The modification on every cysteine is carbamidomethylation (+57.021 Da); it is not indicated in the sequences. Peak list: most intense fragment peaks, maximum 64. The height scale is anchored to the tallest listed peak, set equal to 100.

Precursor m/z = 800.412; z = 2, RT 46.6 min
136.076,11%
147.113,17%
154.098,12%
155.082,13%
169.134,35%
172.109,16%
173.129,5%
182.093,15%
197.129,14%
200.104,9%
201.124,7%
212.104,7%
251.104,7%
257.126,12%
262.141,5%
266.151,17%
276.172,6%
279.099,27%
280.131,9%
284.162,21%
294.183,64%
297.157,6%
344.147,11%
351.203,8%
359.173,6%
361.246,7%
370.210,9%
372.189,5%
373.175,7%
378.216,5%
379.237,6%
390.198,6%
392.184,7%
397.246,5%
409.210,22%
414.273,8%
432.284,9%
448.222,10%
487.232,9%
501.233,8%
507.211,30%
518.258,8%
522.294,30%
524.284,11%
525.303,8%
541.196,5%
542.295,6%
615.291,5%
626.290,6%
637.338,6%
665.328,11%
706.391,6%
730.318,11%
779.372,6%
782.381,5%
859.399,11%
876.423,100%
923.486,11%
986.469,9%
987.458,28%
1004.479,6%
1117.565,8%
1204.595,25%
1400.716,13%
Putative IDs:
1. QAPVSLQPNFQQDK (99%)
Mods: none | Chemical formula: C70H110N20O23 | Theoretical neutral mass: 1598.8053 Da | Intensity explained: 50% | Cleavages seen: 12 of 13 | Taxon: Zalophus californianus | Peptide ends: one end was not made by the enzyme | Order taken from the database: Q1-A2
Peaks accounted for:
136.076,11% unknown
147.113,17% y1
154.098,12% unknown
155.082,13% unknown
169.134,35% unknown
172.109,16% a2
173.129,5% unknown
182.093,15% b2-H2O
197.129,14% unknown
200.104,9% b2
201.124,7% unknown
212.104,7% unknown
251.104,7% unknown
257.126,12% unknown
262.141,5% y2
266.151,17% internal PVS-H2O
276.172,6% unknown
279.099,27% unknown
280.131,9% b3-NH3
284.162,21% internal PVS
294.183,64% unknown
297.157,6% b3
344.147,11% unknown
351.203,8% unknown
359.173,6% internal PNF
361.246,7% unknown
370.210,9% unknown
372.189,5% y3-H2O
373.175,7% y3-NH3
378.216,5% b4-H2O
379.237,6% unknown
390.198,6% y3
392.184,7% unknown
397.246,5% internal PVSL
409.210,22% unknown
414.273,8% unknown
432.284,9% unknown
448.222,10% unknown
487.232,9% internal QPNF
501.233,8% y4-NH3
507.211,30% unknown
518.258,8% y4
522.294,30% unknown
524.284,11% unknown
525.303,8% internal PVSLQ
541.196,5% unknown
542.295,6% unknown
615.291,5% internal PNFQQ
626.290,6% unknown
637.338,6% unknown
665.328,11% y5
706.391,6% b7-H2O
730.318,11% internal PNFQQD
779.372,6% y6
782.381,5% unknown
859.399,11% y7-NH3
876.423,100% y7
923.486,11% unknown
986.469,9% y8-H2O
987.458,28% y8-NH3
1004.479,6% y8
1117.565,8% y9
1204.595,25% y10
1400.716,13% y12

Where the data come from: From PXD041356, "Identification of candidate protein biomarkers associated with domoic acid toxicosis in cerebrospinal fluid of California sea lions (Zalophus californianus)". The sample was obtained from Zalophus californianus. The sample: material: cerebrospinal fluid; setting: stranded animals in rehabilitation, collected post-mortem. Proteolysis: trypsin. The mass spectrometer used for acquisition was Orbitrap Fusion Lumos.